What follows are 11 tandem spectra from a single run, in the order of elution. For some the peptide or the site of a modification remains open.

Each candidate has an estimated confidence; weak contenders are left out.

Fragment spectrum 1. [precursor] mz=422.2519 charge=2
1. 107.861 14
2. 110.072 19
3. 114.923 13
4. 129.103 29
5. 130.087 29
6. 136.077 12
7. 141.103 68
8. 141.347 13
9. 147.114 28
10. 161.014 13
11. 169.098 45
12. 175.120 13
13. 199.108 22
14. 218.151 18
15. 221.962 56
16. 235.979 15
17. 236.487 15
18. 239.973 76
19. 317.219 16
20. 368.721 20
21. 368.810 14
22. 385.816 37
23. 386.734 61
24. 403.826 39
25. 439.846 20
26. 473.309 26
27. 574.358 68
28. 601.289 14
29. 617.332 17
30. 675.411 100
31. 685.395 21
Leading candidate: APTTGVVAK 99%
Mods: none | Precursor neutral mass: 842.489 Da | Peptide ends: one end was not made by the enzyme
Fragment matches: y1 (147.11) | y2 (218.15) | y3 (317.22) | y5 (473.31) | y6 (574.36) | y7 (675.41) | y8++ (386.73) | b2 (169.10) | y1-H2O (129.10) | y1-NH3 (130.09) | a2 (141.10) | int PT (199.11)

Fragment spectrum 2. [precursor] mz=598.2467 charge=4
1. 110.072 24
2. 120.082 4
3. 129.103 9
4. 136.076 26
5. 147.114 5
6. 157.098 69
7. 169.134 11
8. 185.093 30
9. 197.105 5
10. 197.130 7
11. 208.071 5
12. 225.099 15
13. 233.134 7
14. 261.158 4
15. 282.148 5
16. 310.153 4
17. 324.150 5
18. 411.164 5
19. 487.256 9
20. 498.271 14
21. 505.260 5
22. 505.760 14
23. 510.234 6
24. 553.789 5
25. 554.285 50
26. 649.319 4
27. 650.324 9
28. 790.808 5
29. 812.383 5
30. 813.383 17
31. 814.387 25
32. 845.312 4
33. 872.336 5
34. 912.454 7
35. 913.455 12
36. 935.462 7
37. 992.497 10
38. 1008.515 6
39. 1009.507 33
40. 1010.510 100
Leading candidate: SHGEVHYYEAEAYDVDPENK and a calcium ion in place of two protons (+37.947 Da), position not fixed by the fragments 40%; else another sequence or form 60%
Precursor neutral mass: 2388.958 Da
Fragment matches: y1 (147.11) | y2 (261.16) | y4 (487.26) | y13++ (790.81) | y14++ (872.34) | b2 (225.10) | b4 (411.16) | b5 (510.23) | b6++ (324.15) | b14++ (845.31) | y1-H2O (129.10) | a2 (197.11) | immonium H (110.07) | immonium Y (136.08)

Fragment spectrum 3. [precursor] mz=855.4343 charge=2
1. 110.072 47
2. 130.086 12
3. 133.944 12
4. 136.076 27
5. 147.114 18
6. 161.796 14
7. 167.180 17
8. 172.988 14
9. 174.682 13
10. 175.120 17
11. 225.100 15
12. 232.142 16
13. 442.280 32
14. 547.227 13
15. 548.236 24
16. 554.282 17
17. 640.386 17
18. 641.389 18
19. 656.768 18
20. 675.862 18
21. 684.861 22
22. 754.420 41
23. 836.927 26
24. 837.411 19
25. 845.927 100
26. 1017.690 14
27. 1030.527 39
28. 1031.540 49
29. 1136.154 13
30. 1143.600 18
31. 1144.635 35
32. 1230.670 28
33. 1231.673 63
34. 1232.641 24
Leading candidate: EPNHSIFENPTPLGR isolated at M+2 99%
Mods: none | Precursor neutral mass: 1708.854 Da (M+2 peak)
Fragment matches: y1 (175.12) | y2 (232.14) | y4 (442.28) | y6 (640.39) | y7 (754.42) | y9 (1030.53) | y10 (1143.60) | y11 (1230.67) | b5-H2O (547.23) | parent-NH3++ (845.93) | int HS (225.10) | immonium H (110.07) | y6 isotope (641.39) | y11 isotope (1231.67)

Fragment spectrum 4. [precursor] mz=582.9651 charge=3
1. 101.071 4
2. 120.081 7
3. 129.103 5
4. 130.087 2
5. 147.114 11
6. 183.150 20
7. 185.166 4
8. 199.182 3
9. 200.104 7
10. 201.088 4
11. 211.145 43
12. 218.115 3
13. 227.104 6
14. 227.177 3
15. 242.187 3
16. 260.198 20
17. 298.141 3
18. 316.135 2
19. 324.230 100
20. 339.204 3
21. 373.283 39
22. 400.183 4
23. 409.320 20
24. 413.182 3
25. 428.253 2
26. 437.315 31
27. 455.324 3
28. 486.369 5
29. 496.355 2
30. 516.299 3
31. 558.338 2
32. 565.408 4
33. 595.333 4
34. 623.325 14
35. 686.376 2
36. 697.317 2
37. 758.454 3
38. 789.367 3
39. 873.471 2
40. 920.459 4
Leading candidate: PM[+15.9949]APPLPEAPSSQPLQA 90%
Mods: oxidation on M2 | Precursor neutral mass: 1745.873 Da
Fragment matches: y2 (218.12) | y4 (428.25) | b3 (316.14) | b6 (623.33) | b9 (920.46) | y2-H2O (200.10) | y2-NH3 (201.09) | a6 (595.33) | immonium Q (101.07)

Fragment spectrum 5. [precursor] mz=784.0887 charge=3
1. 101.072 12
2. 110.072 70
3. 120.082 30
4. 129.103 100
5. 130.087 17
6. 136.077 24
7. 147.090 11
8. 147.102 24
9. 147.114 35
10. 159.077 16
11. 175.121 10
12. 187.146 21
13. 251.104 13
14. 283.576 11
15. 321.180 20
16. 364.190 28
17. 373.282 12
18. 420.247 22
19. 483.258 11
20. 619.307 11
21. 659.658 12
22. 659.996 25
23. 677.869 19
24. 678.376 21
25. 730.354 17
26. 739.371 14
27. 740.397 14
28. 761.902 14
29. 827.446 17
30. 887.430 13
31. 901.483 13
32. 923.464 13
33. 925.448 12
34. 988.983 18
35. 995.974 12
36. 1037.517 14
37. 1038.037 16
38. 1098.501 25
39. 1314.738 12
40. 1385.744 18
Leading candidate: KFLDSVHHAGGSIVHEFDIIK isolated at M+1 90%
Mods: none | Precursor neutral mass: 2349.244 Da (M+1 peak)
Fragment matches: y1 (147.11) | y3 (373.28) | y3++ (187.15) | y7 (901.48) | y13 (1385.74) | y14++ (761.90) | b7 (827.45) | b18++ (988.98) | y1-H2O (129.10) | y1-NH3 (130.09) | immonium H (110.07) | immonium F (120.08)

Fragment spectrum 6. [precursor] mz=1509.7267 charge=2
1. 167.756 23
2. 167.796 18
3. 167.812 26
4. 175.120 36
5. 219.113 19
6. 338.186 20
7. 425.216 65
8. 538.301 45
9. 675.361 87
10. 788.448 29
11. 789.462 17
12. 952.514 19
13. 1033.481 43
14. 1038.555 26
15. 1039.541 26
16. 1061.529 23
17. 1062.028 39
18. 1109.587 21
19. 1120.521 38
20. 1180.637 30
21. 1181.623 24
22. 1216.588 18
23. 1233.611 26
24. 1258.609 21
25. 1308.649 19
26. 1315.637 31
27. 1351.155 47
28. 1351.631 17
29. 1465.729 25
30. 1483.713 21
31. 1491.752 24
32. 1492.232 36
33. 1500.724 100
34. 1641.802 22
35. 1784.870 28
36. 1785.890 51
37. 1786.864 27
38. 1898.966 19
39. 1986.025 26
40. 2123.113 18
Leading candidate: FAVANYTEHSLGSGSSTQ[+0.9840]AASYIHLSYR 45%; else FAVANYTEHSLGSGSSTQAASYIHLSYR isolated at M+1 40%
Precursor neutral mass: 3017.439 Da
Fragment matches, taking the likeliest candidate: y1 (175.12) | y2 (338.19) | y3 (425.22) | y4 (538.30) | y5 (675.36) | y6 (788.45) | y8 (1038.56) | y9 (1109.59) | y10 (1180.64) | y15 (1641.80) | y17 (1785.89) | y18 (1898.97) | y20++ (1062.03) | y23++ (1258.61) | y24++ (1315.64) | y25++ (1351.16) | b2 (219.11) | b9 (1033.48) | b10 (1120.52) | b11 (1233.61) | b11-NH3 (1216.59) | parent-H2O++ (1500.72)

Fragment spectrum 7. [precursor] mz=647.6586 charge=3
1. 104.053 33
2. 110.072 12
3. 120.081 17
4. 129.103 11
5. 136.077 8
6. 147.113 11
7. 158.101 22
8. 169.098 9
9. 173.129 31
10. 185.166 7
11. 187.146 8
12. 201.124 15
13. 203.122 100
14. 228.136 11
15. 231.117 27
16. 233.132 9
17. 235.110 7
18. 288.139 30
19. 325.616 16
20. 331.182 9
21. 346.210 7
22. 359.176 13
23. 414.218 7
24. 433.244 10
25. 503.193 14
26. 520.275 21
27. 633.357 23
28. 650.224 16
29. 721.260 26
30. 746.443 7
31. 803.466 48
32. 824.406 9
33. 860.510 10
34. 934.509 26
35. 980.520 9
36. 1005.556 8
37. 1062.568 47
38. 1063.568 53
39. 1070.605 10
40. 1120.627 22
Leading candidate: SYAYFM[+15.9949]VGAMGLLSSAGAK isolated at M+1 90%
Mods: oxidation on M6 | Precursor neutral mass: 1939.954 Da (M+1 peak)
Fragment matches: y1 (147.11) | y4 (346.21) | y5 (433.24) | y6 (520.28) | y7 (633.36) | y8 (746.44) | y9 (803.47) | y10 (934.51) | y12 (1062.57) | y1-H2O (129.10) | y2-NH3 (201.12) | int VGA (228.14) | int VGAM (359.18) | immonium M (104.05) | immonium F (120.08) | immonium Y (136.08) | y12 isotope (1063.57)

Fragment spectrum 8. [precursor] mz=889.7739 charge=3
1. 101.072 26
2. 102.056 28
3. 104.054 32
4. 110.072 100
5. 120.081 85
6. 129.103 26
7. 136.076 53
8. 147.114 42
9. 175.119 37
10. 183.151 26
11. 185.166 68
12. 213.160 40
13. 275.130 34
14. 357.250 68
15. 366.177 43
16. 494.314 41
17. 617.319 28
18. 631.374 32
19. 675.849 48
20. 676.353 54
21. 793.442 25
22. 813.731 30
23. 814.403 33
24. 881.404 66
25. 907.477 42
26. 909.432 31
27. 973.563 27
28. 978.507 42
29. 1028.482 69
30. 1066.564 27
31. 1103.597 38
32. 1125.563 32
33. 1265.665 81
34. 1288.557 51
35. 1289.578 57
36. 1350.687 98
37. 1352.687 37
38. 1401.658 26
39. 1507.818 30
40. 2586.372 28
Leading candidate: VEHGDLTEFMEIYETQLHHPIK isolated at M+1 99%
Mods: none | Precursor neutral mass: 2666.300 Da (M+1 peak)
Fragment matches: y1 (147.11) | y3 (357.25) | y4 (494.31) | y5 (631.37) | y8 (973.56) | y10 (1265.67) | y12 (1507.82) | b3 (366.18) | b8 (881.40) | b9 (1028.48) | b11 (1288.56) | b12 (1401.66) | y1-H2O (129.10) | immonium Q (101.07) | immonium E (102.06) | immonium M (104.05) | immonium H (110.07) | immonium F (120.08) | immonium Y (136.08)

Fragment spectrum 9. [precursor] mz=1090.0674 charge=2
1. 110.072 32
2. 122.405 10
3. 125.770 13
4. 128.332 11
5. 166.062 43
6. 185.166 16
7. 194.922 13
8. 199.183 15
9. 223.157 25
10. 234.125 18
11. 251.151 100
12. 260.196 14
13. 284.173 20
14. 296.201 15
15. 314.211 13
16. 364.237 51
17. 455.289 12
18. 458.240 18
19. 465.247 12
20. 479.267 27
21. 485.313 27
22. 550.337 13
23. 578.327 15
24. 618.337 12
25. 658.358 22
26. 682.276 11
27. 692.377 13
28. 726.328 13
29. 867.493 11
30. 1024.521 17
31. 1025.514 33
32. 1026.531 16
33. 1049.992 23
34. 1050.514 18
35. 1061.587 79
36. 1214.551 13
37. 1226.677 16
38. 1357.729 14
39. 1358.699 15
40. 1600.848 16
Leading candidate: IHIDVNEMNIDLLSISSHK isolated at M+1 98%
Mods: none | Precursor neutral mass: 2178.120 Da (M+1 peak)
Fragment matches: y2 (284.17) | y4 (458.24) | y6 (658.36) | y11 (1226.68) | y12 (1357.73) | b2 (251.15) | b3 (364.24) | b4 (479.27) | b5 (578.33) | b6 (692.38) | y8-NH3 (867.49) | y18-NH3++ (1024.52) | a2 (223.16) | a5 (550.34) | int LLS-H2O (296.20) | int LLS (314.21) | int IDLL (455.29) | int HIDV (465.25) | immonium H (110.07)

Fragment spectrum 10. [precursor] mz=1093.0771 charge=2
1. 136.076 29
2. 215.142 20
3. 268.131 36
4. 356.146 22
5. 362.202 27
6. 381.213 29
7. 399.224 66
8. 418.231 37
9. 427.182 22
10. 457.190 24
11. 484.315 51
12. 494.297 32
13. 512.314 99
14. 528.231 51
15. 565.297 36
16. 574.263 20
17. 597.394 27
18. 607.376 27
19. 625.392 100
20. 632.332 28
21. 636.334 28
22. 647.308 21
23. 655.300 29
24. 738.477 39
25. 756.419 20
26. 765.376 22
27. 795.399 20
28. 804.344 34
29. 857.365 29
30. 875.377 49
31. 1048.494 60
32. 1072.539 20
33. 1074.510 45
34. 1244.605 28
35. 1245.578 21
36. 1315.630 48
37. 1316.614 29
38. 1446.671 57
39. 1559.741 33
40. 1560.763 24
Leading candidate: IPSTLLIMATAYNYGNVQSK isolated at M+1 90%
Mods: none | Precursor neutral mass: 2184.140 Da (M+1 peak)
Fragment matches: y3 (362.20) | y6 (632.33) | y7 (795.40) | y12 (1315.63) | y13 (1446.67) | y14 (1559.74) | b4 (399.22) | b5 (512.31) | b6 (625.39) | b7 (738.48) | b4-H2O (381.21) | b5-H2O (494.30) | b6-H2O (607.38) | a5 (484.32) | a6 (597.39) | immonium Y (136.08)

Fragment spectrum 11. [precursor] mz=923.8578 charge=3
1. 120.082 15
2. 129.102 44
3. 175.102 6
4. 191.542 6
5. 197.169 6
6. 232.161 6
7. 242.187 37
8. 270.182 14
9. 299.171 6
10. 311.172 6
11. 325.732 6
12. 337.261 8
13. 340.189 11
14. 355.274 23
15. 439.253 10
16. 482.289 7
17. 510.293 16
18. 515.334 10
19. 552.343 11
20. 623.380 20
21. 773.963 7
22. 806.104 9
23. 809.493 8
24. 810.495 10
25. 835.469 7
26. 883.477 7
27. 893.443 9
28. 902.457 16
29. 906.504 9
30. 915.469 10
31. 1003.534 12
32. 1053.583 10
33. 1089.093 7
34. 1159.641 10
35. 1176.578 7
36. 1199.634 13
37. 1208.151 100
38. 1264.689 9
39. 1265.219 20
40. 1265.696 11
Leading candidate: unidentified
Precursor neutral mass: 2768.552 Da

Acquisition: The biological source of the sample is Saccharomyces cerevisiae. The study screens AMPylated (and phosphorylated) proteins in yeast mitochondria from wild-type cells and cells lacking the SelO-family AMPylase Fmp40. Percoll-purified mitochondria from both strains were analysed label-free, alongside Trx3-myc pull-downs from both backgrounds. A role for Atp16 serine 29 modification in ATP synthase coupling was then tested with point mutants. The protease used was trypsin. Dissociation method: HCD.